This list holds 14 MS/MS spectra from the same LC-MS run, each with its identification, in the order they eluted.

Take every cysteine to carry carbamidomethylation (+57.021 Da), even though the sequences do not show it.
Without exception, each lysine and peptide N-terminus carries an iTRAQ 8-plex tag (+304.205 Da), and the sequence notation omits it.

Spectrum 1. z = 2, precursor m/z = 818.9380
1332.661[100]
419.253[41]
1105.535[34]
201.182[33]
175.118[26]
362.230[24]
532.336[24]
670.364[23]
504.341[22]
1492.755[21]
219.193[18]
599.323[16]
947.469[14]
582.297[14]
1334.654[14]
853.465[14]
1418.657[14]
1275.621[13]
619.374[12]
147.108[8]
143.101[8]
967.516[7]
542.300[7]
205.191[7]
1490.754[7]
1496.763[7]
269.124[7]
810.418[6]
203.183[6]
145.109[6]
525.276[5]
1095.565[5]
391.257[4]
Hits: {"GGISAYNAGPGNVR": 0.99}
Fragment annotation:
1332.661[100] n/a
419.253[41] b2
1105.535[34] y11
201.182[33] n/a
175.118[26] y1
362.230[24] b1
532.336[24] b3
670.364[23] y7
504.341[22] a3
1492.755[21] n/a
219.193[18] n/a
599.323[16] y6
947.469[14] y9
582.297[14] y6-NH3
1334.654[14] n/a
853.465[14] b6
1418.657[14] n/a
1275.621[13] y13
619.374[12] b4
147.108[8] n/a
143.101[8] n/a
967.516[7] b7
542.300[7] y5
205.191[7] n/a
1490.754[7] n/a
1496.763[7] n/a
269.124[7] internal-PGN
810.418[6] prec-NH3^2+
203.183[6] n/a
145.109[6] n/a
525.276[5] y5-NH3
1095.565[5] b9
391.257[4] a2

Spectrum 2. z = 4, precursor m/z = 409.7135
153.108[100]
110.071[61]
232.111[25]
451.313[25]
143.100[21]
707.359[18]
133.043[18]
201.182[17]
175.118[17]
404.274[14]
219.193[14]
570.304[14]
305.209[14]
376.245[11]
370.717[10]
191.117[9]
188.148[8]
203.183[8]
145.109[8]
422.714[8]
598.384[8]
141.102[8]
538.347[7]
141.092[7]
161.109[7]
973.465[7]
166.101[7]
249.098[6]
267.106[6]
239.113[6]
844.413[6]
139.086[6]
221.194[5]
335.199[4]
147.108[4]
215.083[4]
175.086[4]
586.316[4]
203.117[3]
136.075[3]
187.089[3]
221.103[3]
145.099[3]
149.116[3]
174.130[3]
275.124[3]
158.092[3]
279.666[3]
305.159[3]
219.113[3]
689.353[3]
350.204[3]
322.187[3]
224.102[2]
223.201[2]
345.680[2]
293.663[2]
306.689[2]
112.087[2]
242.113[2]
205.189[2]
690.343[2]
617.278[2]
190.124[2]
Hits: {"VCVEHHTFFR": 0.99}
Fragment annotation:
153.108[100] n/a
110.071[61] imm. H
232.111[25] n/a
451.313[25] n/a
143.100[21] n/a
707.359[18] y5
133.043[18] imm. C(cam)
201.182[17] n/a
175.118[17] y1
404.274[14] b1
219.193[14] n/a
570.304[14] y4
305.209[14] n/a
376.245[11] n/a
370.717[10] n/a
191.117[9] n/a
188.148[8] n/a
203.183[8] n/a
145.109[8] n/a
422.714[8] y6^2+
598.384[8] n/a
141.102[8] n/a
538.347[7] n/a
141.092[7] n/a
161.109[7] n/a
973.465[7] y7
166.101[7] n/a
249.098[6] n/a
267.106[6] n/a
239.113[6] n/a
844.413[6] y6
139.086[6] n/a
221.194[5] n/a
335.199[4] n/a
147.108[4] n/a
215.083[4] n/a
175.086[4] n/a
586.316[4] n/a
203.117[3] n/a
136.075[3] n/a
187.089[3] n/a
221.103[3] n/a
145.099[3] n/a
149.116[3] n/a
174.130[3] n/a
275.124[3] n/a
158.092[3] y1-NH3
279.666[3] n/a
305.159[3] y2-NH3
219.113[3] n/a
689.353[3] y5-H2O
350.204[3] n/a
322.187[3] y2
224.102[2] n/a
223.201[2] n/a
345.680[2] n/a
293.663[2] n/a
306.689[2] n/a
112.087[2] imm. R-NH3
242.113[2] n/a
205.189[2] n/a
690.343[2] y5-NH3
617.278[2] n/a
190.124[2] n/a

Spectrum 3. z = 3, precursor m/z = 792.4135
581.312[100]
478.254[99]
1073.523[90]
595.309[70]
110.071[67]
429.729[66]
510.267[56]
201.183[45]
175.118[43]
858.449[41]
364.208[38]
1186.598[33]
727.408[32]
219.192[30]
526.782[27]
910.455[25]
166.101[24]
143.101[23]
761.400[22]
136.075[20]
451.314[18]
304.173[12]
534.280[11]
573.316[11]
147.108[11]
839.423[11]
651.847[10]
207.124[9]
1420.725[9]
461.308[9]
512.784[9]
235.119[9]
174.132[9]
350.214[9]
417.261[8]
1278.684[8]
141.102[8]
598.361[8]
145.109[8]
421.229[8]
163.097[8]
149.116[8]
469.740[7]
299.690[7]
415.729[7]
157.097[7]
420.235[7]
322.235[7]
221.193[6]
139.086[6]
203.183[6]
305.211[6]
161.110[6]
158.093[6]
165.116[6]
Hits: {"RHEMPPHIYAITDTAYR": 0.99}
Fragment annotation:
581.312[100] n/a
478.254[99] b5^2+
1073.523[90] y9
595.309[70] b7^2+
110.071[67] imm. H
429.729[66] b4^2+
510.267[56] y4
201.183[45] n/a
175.118[43] y1
858.449[41] b4
364.208[38] b3^2+
1186.598[33] y10
727.408[32] b3
219.192[30] n/a
526.782[27] b6^2+
910.455[25] y8
166.101[24] n/a
143.101[23] n/a
761.400[22] n/a
136.075[20] imm. Y
451.314[18] n/a
304.173[12] n/a
534.280[11] n/a
573.316[11] n/a
147.108[11] n/a
839.423[11] y7
651.847[10] b8^2+
207.124[9] internal-PH-CO
1420.725[9] y12
461.308[9] b1
512.784[9] n/a
235.119[9] internal-PH
174.132[9] n/a
350.214[9] n/a
417.261[8] n/a
1278.684[8] n/a
141.102[8] n/a
598.361[8] b2
145.109[8] n/a
421.229[8] n/a
163.097[8] n/a
149.116[8] n/a
469.740[7] b5-NH3^2+
299.690[7] b2^2+
415.729[7] n/a
157.097[7] n/a
420.235[7] n/a
322.235[7] n/a
221.193[6] n/a
139.086[6] n/a
203.183[6] n/a
305.211[6] intact tag
161.110[6] n/a
158.093[6] y1-NH3
165.116[6] n/a

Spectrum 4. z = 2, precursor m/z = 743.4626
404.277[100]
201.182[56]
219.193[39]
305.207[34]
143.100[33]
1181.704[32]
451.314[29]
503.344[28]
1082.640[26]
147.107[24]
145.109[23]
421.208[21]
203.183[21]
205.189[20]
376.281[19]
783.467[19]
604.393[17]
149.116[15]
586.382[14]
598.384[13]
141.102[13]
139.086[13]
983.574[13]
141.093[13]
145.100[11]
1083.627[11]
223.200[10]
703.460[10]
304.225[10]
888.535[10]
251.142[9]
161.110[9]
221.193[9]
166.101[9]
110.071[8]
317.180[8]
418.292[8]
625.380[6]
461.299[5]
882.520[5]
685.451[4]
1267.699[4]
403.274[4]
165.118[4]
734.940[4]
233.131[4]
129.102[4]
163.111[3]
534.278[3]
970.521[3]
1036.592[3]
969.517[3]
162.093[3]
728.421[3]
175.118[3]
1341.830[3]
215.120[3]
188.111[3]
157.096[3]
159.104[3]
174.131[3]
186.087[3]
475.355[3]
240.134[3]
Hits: {"VVTVGQFK": 0.99}
Fragment annotation:
404.277[100] b1
201.182[56] n/a
219.193[39] n/a
305.207[34] intact tag
143.100[33] n/a
1181.704[32] n/a
451.314[29] y1
503.344[28] b2
1082.640[26] y7
147.107[24] n/a
145.109[23] n/a
421.208[21] n/a
203.183[21] n/a
205.189[20] n/a
376.281[19] a1
783.467[19] y4
604.393[17] b3
149.116[15] n/a
586.382[14] b3-H2O
598.384[13] y2
141.102[13] n/a
139.086[13] n/a
983.574[13] y6
141.093[13] n/a
145.100[11] n/a
1083.627[11] n/a
223.200[10] n/a
703.460[10] b4
304.225[10] n/a
888.535[10] b6
251.142[9] n/a
161.110[9] n/a
221.193[9] n/a
166.101[9] n/a
110.071[8] n/a
317.180[8] n/a
418.292[8] n/a
625.380[6] n/a
461.299[5] n/a
882.520[5] y5
685.451[4] b4-H2O
1267.699[4] n/a
403.274[4] n/a
165.118[4] n/a
734.940[4] prec-NH3^2+
233.131[4] n/a
129.102[4] n/a
163.111[3] n/a
534.278[3] n/a
970.521[3] n/a
1036.592[3] n/a
969.517[3] n/a
162.093[3] n/a
728.421[3] n/a
175.118[3] n/a
1341.830[3] n/a
215.120[3] n/a
188.111[3] n/a
157.096[3] n/a
159.104[3] n/a
174.131[3] n/a
186.087[3] n/a
475.355[3] a2
240.134[3] n/a

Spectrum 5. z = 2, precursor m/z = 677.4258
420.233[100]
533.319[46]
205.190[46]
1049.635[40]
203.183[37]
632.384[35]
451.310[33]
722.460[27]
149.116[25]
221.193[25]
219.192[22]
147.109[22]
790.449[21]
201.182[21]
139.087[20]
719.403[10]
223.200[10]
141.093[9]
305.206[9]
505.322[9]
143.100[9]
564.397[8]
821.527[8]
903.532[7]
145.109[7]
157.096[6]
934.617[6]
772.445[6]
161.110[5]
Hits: {"DLVSALK": 0.90}
Fragment annotation:
420.233[100] b1
533.319[46] b2
205.190[46] n/a
1049.635[40] n/a
203.183[37] n/a
632.384[35] b3
451.310[33] y1
722.460[27] y4
149.116[25] n/a
221.193[25] n/a
219.192[22] n/a
147.109[22] n/a
790.449[21] b5
201.182[21] n/a
139.087[20] n/a
719.403[10] n/a
223.200[10] n/a
141.093[9] n/a
305.206[9] intact tag
505.322[9] a2
143.100[9] n/a
564.397[8] y2
821.527[8] y5
903.532[7] b6
145.109[7] n/a
157.096[6] n/a
934.617[6] y6
772.445[6] b5-H2O
161.110[5] n/a

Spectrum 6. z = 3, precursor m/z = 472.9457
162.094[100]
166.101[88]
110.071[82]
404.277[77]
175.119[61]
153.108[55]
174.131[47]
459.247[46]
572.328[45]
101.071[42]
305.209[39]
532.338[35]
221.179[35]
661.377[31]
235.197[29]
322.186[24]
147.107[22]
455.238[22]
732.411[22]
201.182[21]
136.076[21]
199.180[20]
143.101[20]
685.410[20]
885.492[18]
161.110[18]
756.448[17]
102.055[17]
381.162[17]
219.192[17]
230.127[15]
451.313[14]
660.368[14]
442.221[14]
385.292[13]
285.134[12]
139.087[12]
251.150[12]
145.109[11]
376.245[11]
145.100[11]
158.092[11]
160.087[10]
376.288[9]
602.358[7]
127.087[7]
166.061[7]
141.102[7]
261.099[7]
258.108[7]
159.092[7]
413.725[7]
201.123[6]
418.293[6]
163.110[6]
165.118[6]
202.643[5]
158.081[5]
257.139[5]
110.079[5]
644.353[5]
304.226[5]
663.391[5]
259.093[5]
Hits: {"VQEAIIHFR": 0.99}
Fragment annotation:
162.094[100] n/a
166.101[88] n/a
110.071[82] imm. H
404.277[77] b1
175.119[61] y1
153.108[55] n/a
174.131[47] n/a
459.247[46] y3
572.328[45] y4
101.071[42] imm. Q
305.209[39] intact tag
532.338[35] b2
221.179[35] n/a
661.377[31] b3
235.197[29] n/a
322.186[24] y2
147.107[22] n/a
455.238[22] n/a
732.411[22] b4
201.182[21] n/a
136.076[21] n/a
199.180[20] n/a
143.101[20] n/a
685.410[20] y5
885.492[18] y7
161.110[18] n/a
756.448[17] y6
102.055[17] imm. E
381.162[17] n/a
219.192[17] n/a
230.127[15] y3^2+
451.313[14] n/a
660.368[14] n/a
442.221[14] y3-NH3
385.292[13] n/a
285.134[12] n/a
139.087[12] n/a
251.150[12] n/a
145.109[11] n/a
376.245[11] n/a
145.100[11] n/a
158.092[11] y1-NH3
160.087[10] n/a
376.288[9] a1
602.358[7] n/a
127.087[7] n/a
166.061[7] n/a
141.102[7] n/a
261.099[7] n/a
258.108[7] n/a
159.092[7] n/a
413.725[7] n/a
201.123[6] n/a
418.293[6] n/a
163.110[6] n/a
165.118[6] n/a
202.643[5] n/a
158.081[5] n/a
257.139[5] n/a
110.079[5] n/a
644.353[5] b3-NH3
304.226[5] n/a
663.391[5] n/a
259.093[5] n/a

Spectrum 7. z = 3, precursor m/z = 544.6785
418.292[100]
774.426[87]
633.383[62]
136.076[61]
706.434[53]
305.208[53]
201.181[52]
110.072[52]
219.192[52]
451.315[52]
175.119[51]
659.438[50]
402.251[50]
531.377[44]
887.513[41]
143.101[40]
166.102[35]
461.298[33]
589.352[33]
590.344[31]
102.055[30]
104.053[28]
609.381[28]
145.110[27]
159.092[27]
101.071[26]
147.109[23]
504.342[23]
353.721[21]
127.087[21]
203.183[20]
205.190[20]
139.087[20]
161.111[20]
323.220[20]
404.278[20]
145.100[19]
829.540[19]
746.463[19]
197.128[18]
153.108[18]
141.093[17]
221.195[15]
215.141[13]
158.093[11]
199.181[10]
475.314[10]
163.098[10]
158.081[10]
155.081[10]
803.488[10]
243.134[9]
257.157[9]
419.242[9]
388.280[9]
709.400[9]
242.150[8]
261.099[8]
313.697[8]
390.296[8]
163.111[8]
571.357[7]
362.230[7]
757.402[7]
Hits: {"ILQLGPPGTK": 0.99}
Fragment annotation:
418.292[100] b1
774.426[87] n/a
633.383[62] n/a
136.076[61] n/a
706.434[53] y4
305.208[53] intact tag
201.181[52] n/a
110.072[52] n/a
219.192[52] n/a
451.315[52] y1
175.119[51] n/a
659.438[50] b3
402.251[50] y5^2+
531.377[44] b2
887.513[41] n/a
143.101[40] n/a
166.102[35] n/a
461.298[33] n/a
589.352[33] n/a
590.344[31] n/a
102.055[30] n/a
104.053[28] n/a
609.381[28] y3
145.110[27] n/a
159.092[27] n/a
101.071[26] imm. Q
147.109[23] n/a
504.342[23] n/a
353.721[21] y4^2+
127.087[21] n/a
203.183[20] n/a
205.190[20] n/a
139.087[20] n/a
161.111[20] n/a
323.220[20] n/a
404.278[20] n/a
145.100[19] n/a
829.540[19] b5
746.463[19] n/a
197.128[18] n/a
153.108[18] n/a
141.093[17] n/a
221.195[15] n/a
215.141[13] n/a
158.093[11] n/a
199.181[10] n/a
475.314[10] n/a
163.098[10] n/a
158.081[10] n/a
155.081[10] n/a
803.488[10] y5
243.134[9] n/a
257.157[9] n/a
419.242[9] n/a
388.280[9] n/a
709.400[9] n/a
242.150[8] n/a
261.099[8] n/a
313.697[8] n/a
390.296[8] a1
163.111[8] n/a
571.357[7] n/a
362.230[7] n/a
757.402[7] n/a

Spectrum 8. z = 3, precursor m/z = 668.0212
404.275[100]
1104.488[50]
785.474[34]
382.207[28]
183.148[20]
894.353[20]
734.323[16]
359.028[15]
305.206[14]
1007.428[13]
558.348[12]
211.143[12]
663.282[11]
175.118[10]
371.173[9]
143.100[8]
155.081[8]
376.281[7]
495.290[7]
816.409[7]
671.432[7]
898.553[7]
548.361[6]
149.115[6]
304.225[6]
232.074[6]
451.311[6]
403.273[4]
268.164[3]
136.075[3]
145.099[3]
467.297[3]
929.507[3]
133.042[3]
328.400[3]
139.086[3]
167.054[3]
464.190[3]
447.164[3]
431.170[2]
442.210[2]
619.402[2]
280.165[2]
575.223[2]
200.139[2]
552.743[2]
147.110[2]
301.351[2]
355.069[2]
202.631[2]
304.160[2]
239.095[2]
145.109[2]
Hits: {"VPGLNIPLCAAQCER": 0.99}
Fragment annotation:
404.275[100] b1
1104.488[50] y9
785.474[34] b5
382.207[28] internal-PGLN
183.148[20] internal-IP-CO
894.353[20] y7
734.323[16] y6
359.028[15] n/a
305.206[14] n/a
1007.428[13] y8
558.348[12] b3
211.143[12] internal-IP
663.282[11] y5
175.118[10] y1
371.173[9] internal-PLC
143.100[8] n/a
155.081[8] internal-PG
376.281[7] a1
495.290[7] internal-PGLNI
816.409[7] n/a
671.432[7] b4
898.553[7] b6
548.361[6] n/a
149.115[6] n/a
304.225[6] n/a
232.074[6] internal-CA
451.311[6] n/a
403.273[4] n/a
268.164[3] internal-PGL
136.075[3] n/a
145.099[3] n/a
467.297[3] n/a
929.507[3] n/a
133.042[3] imm. C(cam)
328.400[3] n/a
139.086[3] n/a
167.054[3] n/a
464.190[3] y3
447.164[3] y3-NH3
431.170[2] internal-CAAQ
442.210[2] internal-PLCA
619.402[2] n/a
280.165[2] n/a
575.223[2] y4-NH3
200.139[2] n/a
552.743[2] y9^2+
147.110[2] n/a
301.351[2] n/a
355.069[2] n/a
202.631[2] n/a
304.160[2] y2
239.095[2] n/a
145.109[2] n/a

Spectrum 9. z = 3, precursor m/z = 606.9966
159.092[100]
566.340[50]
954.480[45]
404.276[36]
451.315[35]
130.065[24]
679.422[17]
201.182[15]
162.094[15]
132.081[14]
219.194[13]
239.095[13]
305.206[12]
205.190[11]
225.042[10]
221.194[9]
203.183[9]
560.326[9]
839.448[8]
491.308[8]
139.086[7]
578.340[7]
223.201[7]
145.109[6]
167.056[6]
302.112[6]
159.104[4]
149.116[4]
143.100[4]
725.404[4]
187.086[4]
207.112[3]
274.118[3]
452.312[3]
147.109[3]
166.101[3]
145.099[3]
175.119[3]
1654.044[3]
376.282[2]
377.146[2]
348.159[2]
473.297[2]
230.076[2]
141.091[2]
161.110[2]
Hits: {"VSSFNDWIDK": 0.99}
Fragment annotation:
159.092[100] imm. W
566.340[50] y2
954.480[45] b6
404.276[36] b1
451.315[35] y1
130.065[24] n/a
679.422[17] y3
201.182[15] n/a
162.094[15] n/a
132.081[14] n/a
219.194[13] n/a
239.095[13] n/a
305.206[12] n/a
205.190[11] n/a
225.042[10] n/a
221.194[9] n/a
203.183[9] n/a
560.326[9] b3-H2O
839.448[8] b5
491.308[8] b2
139.086[7] n/a
578.340[7] b3
223.201[7] n/a
145.109[6] n/a
167.056[6] n/a
302.112[6] internal-DW
159.104[4] n/a
149.116[4] n/a
143.100[4] n/a
725.404[4] b4
187.086[4] n/a
207.112[3] n/a
274.118[3] internal-DW-CO
452.312[3] n/a
147.109[3] n/a
166.101[3] n/a
145.099[3] n/a
175.119[3] n/a
1654.044[3] n/a
376.282[2] a1
377.146[2] n/a
348.159[2] n/a
473.297[2] b2-H2O
230.076[2] internal-ND
141.091[2] n/a
161.110[2] n/a

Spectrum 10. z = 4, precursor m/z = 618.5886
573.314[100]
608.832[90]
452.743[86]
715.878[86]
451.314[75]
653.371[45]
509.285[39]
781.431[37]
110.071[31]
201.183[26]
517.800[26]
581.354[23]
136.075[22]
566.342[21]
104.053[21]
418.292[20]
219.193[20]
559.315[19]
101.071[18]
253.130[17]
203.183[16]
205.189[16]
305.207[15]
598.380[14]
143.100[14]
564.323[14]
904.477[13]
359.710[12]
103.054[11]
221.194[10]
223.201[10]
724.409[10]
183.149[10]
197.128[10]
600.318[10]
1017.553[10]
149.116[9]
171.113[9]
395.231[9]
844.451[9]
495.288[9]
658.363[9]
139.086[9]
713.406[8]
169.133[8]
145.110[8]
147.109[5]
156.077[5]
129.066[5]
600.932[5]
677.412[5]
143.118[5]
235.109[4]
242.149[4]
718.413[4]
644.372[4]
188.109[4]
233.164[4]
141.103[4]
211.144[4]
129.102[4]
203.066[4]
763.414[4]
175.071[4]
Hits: {"LYHADLQAVDFIGASDK": 0.99}
Fragment annotation:
573.314[100] b7^2+
608.832[90] b8^2+
452.743[86] b5^2+
715.878[86] b10^2+
451.314[75] y1
653.371[45] y3
509.285[39] b6^2+
781.431[37] y5
110.071[31] imm. H
201.183[26] n/a
517.800[26] n/a
581.354[23] b2
136.075[22] imm. Y
566.342[21] y2
104.053[21] n/a
418.292[20] b1
219.193[20] n/a
559.315[19] n/a
101.071[18] imm. Q
253.130[17] n/a
203.183[16] n/a
205.189[16] n/a
305.207[15] n/a
598.380[14] n/a
143.100[14] n/a
564.323[14] n/a
904.477[13] b5
359.710[12] b3^2+
103.054[11] n/a
221.194[10] n/a
223.201[10] n/a
724.409[10] y4
183.149[10] n/a
197.128[10] n/a
600.318[10] b8-NH3^2+
1017.553[10] b6
149.116[9] n/a
171.113[9] internal-AV
395.231[9] b4^2+
844.451[9] n/a
495.288[9] n/a
658.363[9] b9^2+
139.086[9] n/a
713.406[8] n/a
169.133[8] n/a
145.110[8] n/a
147.109[5] n/a
156.077[5] n/a
129.066[5] internal-GA
600.932[5] n/a
677.412[5] n/a
143.118[5] internal-AV-CO
235.109[4] n/a
242.149[4] internal-LQ
718.413[4] b3
644.372[4] n/a
188.109[4] n/a
233.164[4] n/a
141.103[4] n/a
211.144[4] n/a
129.102[4] n/a
203.066[4] internal-SD
763.414[4] y5-H2O
175.071[4] internal-SD-CO

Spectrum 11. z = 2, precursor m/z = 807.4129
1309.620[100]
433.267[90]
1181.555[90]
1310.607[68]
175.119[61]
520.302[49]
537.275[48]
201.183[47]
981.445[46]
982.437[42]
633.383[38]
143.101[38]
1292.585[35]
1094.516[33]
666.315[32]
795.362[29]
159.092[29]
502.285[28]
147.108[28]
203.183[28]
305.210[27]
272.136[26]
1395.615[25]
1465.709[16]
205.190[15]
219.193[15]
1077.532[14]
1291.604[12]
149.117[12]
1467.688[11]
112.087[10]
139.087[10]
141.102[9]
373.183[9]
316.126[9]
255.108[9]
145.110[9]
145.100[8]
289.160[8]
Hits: {"QSIWEEFTNR": 0.99}
Fragment annotation:
1309.620[100] n/a
433.267[90] b1
1181.555[90] y9
1310.607[68] n/a
175.119[61] y1
520.302[49] b2
537.275[48] y4
201.183[47] n/a
981.445[46] y7
982.437[42] n/a
633.383[38] b3
143.101[38] n/a
1292.585[35] n/a
1094.516[33] y8
666.315[32] y5
795.362[29] y6
159.092[29] imm. W
502.285[28] b2-H2O
147.108[28] n/a
203.183[28] n/a
305.210[27] intact tag
272.136[26] y2-NH3
1395.615[25] n/a
1465.709[16] n/a
205.190[15] n/a
219.193[15] n/a
1077.532[14] b6
1291.604[12] n/a
149.117[12] n/a
1467.688[11] n/a
112.087[10] imm. R-NH3
139.087[10] n/a
141.102[9] n/a
373.183[9] y3-NH3
316.126[9] internal-WE
255.108[9] n/a
145.110[9] n/a
145.100[8] n/a
289.160[8] y2

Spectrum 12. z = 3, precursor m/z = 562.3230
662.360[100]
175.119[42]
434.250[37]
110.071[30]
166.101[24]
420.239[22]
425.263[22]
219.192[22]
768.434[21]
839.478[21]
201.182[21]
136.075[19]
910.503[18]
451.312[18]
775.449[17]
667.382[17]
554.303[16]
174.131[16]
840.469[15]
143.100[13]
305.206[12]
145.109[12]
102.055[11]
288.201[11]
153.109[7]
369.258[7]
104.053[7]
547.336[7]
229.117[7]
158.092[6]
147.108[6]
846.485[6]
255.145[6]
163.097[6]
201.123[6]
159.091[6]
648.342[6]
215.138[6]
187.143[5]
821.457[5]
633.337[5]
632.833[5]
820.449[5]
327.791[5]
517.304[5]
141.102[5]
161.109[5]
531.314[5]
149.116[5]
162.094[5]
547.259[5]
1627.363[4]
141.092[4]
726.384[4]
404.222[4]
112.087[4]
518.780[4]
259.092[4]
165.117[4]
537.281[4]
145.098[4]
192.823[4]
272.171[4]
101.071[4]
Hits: {"EIDIAATLEHLR": 0.99}
Fragment annotation:
662.360[100] b3
175.119[42] y1
434.250[37] b1
110.071[30] imm. H
166.101[24] n/a
420.239[22] y7^2+
425.263[22] y3
219.192[22] n/a
768.434[21] y6
839.478[21] y7
201.182[21] n/a
136.075[19] n/a
910.503[18] y8
451.312[18] n/a
775.449[17] b4
667.382[17] y5
554.303[16] y4
174.131[16] n/a
840.469[15] n/a
143.100[13] n/a
305.206[12] n/a
145.109[12] n/a
102.055[11] imm. E
288.201[11] y2
153.109[7] n/a
369.258[7] n/a
104.053[7] n/a
547.336[7] b2
229.117[7] internal-ID
158.092[6] y1-NH3
147.108[6] n/a
846.485[6] b5
255.145[6] n/a
163.097[6] n/a
201.123[6] internal-ID-CO
159.091[6] n/a
648.342[6] n/a
215.138[6] internal-TL
187.143[5] internal-TL-CO
821.457[5] y7-H2O
633.337[5] n/a
632.833[5] n/a
820.449[5] n/a
327.791[5] n/a
517.304[5] n/a
141.102[5] n/a
161.109[5] n/a
531.314[5] n/a
149.116[5] n/a
162.094[5] n/a
547.259[5] n/a
1627.363[4] n/a
141.092[4] n/a
726.384[4] n/a
404.222[4] n/a
112.087[4] imm. R-NH3
518.780[4] n/a
259.092[4] n/a
165.117[4] n/a
537.281[4] y4-NH3
145.098[4] n/a
192.823[4] n/a
272.171[4] n/a
101.071[4] n/a

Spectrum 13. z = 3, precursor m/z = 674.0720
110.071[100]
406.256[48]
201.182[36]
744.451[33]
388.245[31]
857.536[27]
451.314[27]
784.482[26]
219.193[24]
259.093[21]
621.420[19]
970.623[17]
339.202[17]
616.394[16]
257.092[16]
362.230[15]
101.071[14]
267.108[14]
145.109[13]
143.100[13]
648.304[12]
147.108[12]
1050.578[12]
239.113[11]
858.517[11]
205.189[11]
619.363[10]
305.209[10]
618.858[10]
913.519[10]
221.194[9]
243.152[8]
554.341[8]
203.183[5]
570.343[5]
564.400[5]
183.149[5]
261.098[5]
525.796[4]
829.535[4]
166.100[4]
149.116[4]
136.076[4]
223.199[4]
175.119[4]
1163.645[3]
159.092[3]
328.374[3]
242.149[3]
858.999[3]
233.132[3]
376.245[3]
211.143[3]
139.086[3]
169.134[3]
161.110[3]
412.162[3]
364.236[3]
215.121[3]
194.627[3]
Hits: {"TPIQLLHEYGIK": 0.99}
Fragment annotation:
110.071[100] imm. H
406.256[48] b1
201.182[36] n/a
744.451[33] b4
388.245[31] n/a
857.536[27] b5
451.314[27] y1
784.482[26] y4
219.193[24] n/a
259.093[21] n/a
621.420[19] y3
970.623[17] b6
339.202[17] internal-PIQ
616.394[16] b3
257.092[16] n/a
362.230[15] n/a
101.071[14] imm. Q
267.108[14] internal-HE
145.109[13] n/a
143.100[13] n/a
648.304[12] n/a
147.108[12] n/a
1050.578[12] y6
239.113[11] internal-HE-CO
858.517[11] n/a
205.189[11] n/a
619.363[10] b8^2+ isotope
305.209[10] intact tag
618.858[10] b8^2+
913.519[10] y5
221.194[9] n/a
243.152[8] n/a
554.341[8] b7^2+
203.183[5] n/a
570.343[5] n/a
564.400[5] y2
183.149[5] internal-PI-CO
261.098[5] n/a
525.796[4] y6^2+
829.535[4] a5
166.100[4] n/a
149.116[4] n/a
136.076[4] imm. Y
223.199[4] n/a
175.119[4] n/a
1163.645[3] y7
159.092[3] n/a
328.374[3] n/a
242.149[3] internal-IQ
858.999[3] n/a
233.132[3] n/a
376.245[3] n/a
211.143[3] internal-PI
139.086[3] n/a
169.134[3] n/a
161.110[3] n/a
412.162[3] n/a
364.236[3] n/a
215.121[3] n/a
194.627[3] n/a

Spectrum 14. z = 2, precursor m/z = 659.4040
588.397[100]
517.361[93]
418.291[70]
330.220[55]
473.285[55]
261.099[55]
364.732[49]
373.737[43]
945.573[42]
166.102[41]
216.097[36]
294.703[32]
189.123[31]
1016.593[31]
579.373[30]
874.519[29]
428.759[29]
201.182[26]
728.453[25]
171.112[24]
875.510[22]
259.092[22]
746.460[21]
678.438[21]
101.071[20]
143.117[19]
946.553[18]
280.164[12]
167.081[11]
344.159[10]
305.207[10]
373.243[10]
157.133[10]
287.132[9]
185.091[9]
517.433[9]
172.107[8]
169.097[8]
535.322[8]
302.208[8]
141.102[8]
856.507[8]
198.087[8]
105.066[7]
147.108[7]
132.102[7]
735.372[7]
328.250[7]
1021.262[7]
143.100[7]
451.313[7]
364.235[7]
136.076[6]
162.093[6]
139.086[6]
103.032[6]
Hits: {"LVAASQAALGL": 0.99}
Fragment annotation:
588.397[100] b3
517.361[93] b2
418.291[70] b1
330.220[55] n/a
473.285[55] n/a
261.099[55] n/a
364.732[49] n/a
373.737[43] n/a
945.573[42] b7
166.102[41] n/a
216.097[36] n/a
294.703[32] n/a
189.123[31] y2
1016.593[31] b8
579.373[30] n/a
874.519[29] b6
428.759[29] n/a
201.182[26] n/a
728.453[25] b5-H2O
171.112[24] y2-H2O
875.510[22] n/a
259.092[22] n/a
746.460[21] b5
678.438[21] n/a
101.071[20] imm. Q
143.117[19] n/a
946.553[18] n/a
280.164[12] n/a
167.081[11] n/a
344.159[10] n/a
305.207[10] n/a
373.243[10] y4
157.133[10] n/a
287.132[9] internal-ASQ
185.091[9] n/a
517.433[9] n/a
172.107[8] n/a
169.097[8] n/a
535.322[8] n/a
302.208[8] y3
141.102[8] n/a
856.507[8] b6-H2O
198.087[8] n/a
105.066[7] n/a
147.108[7] n/a
132.102[7] y1
735.372[7] n/a
328.250[7] n/a
1021.262[7] n/a
143.100[7] n/a
451.313[7] n/a
364.235[7] n/a
136.076[6] n/a
162.093[6] n/a
139.086[6] n/a
103.032[6] n/a

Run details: Proteolysis was carried out with trypsin. Spectra from Q Exactive.